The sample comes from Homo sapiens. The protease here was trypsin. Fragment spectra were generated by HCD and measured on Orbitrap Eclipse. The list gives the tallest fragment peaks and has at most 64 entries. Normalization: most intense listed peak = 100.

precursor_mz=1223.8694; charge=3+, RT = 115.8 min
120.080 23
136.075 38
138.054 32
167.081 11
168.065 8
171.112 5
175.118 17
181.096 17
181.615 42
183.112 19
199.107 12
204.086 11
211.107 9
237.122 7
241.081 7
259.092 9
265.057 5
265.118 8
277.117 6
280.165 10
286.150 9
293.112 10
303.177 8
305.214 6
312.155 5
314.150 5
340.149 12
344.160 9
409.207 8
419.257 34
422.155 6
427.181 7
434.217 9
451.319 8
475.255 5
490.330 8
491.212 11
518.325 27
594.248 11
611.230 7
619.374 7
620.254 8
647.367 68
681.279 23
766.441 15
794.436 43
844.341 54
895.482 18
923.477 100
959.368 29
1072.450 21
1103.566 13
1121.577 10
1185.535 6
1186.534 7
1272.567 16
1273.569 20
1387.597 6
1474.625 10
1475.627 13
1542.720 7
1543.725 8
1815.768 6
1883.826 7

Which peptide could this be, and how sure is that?
[TMTpro]-NVEFEPTYEEFPS[Phospho]LESDSLLDYSC[Carbamidomethyl]MQR [85%]; alternatively [TMTpro]-NVEFEPTYEEFPSLES[Phospho]DSLLDYSC[Carbamidomethyl]MQR [10%]

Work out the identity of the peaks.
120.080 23 imm F
136.075 38 imm Y
138.054 32 none
167.081 11 none
168.065 8 none
171.112 5 int. PT-CO
175.118 17 y1
181.096 17 int. PT-H2O
181.615 42 none
183.112 19 none
199.107 12 int. PT
204.086 11 none
211.107 9 none
237.122 7 int. TY-CO
241.081 7 int. EE-H2O
259.092 9 int. EE
265.057 5 int. PS[Phospho]
265.118 8 int. TY
277.117 6 int. EF
280.165 10 none
286.150 9 y2-NH3
293.112 10 int. YE
303.177 8 y2
305.214 6 intact tag
312.155 5 none
314.150 5 none
340.149 12 none
344.160 9 none
409.207 8 none
419.257 34 b1
422.155 6 int. YEE
427.181 7 none
434.217 9 y3
451.319 8 none
475.255 5 none
490.330 8 a2
491.212 11 int. EPTY
518.325 27 b2
594.248 11 y4
611.230 7 none
619.374 7 a3
620.254 8 int. PTYEE
647.367 68 b3
681.279 23 y5
766.441 15 a4
794.436 43 b4
844.341 54 y6
895.482 18 a5
923.477 100 b5
959.368 29 y7
1072.450 21 y8
1103.566 13 b7-H2O
1121.577 10 b7
1185.535 6 y9
1186.534 7 y9 13C
1272.567 16 y10
1273.569 20 y10 13C
1387.597 6 y11
1474.625 10 y12
1475.627 13 y12 13C
1542.720 7 b10
1543.725 8 b10 13C
1815.768 6 none
1883.826 7 none

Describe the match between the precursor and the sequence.
Calculation gives m/z 1223.8706, hence an error of -1.0 ppm.